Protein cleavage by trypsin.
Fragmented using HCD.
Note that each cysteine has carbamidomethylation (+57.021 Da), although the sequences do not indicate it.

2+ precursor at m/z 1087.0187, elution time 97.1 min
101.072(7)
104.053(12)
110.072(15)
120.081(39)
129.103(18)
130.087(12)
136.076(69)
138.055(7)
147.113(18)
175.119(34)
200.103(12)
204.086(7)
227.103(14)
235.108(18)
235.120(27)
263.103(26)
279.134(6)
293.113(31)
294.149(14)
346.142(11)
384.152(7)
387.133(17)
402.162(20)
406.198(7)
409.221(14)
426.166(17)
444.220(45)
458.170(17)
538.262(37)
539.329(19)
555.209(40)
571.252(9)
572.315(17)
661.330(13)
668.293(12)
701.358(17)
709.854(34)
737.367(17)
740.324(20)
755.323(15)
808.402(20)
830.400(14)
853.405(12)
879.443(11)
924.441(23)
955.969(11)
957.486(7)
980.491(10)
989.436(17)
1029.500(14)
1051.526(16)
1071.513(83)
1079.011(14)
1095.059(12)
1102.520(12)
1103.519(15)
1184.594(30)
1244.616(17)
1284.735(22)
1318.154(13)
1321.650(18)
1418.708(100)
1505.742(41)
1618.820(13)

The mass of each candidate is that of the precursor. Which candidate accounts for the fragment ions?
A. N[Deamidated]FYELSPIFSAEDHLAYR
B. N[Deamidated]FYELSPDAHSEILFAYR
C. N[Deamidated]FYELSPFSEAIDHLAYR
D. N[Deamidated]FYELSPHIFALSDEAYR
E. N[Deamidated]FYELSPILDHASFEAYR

D fits best. Matched fragment ions of the b and y series: 15 for A, 15 for B, 15 for C, 23 for D and 16 for E.

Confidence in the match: high, 99%
Matched peaks:
110.07 imm H
120.08 imm F
136.08 imm Y
175.12 y1+
235.11 a2+
235.12 int. PH
263.10 b2+
293.11 int. YE
406.20 int. YEL
409.22 y3+
426.17 b3+
538.26 y4+
555.21 b4+
661.33 y11++
668.29 b5+
709.85 y12++
740.32 y6+
755.32 b6+
853.41 y7+
924.44 y8+
955.97 y16++
989.44 b8+
1029.50 y17++
1071.51 y9+
1102.52 b9+
1103.52 b9+ isotope
1184.59 y10+
1321.65 y11+
1418.71 y12+
1505.74 y13+
1618.82 y14+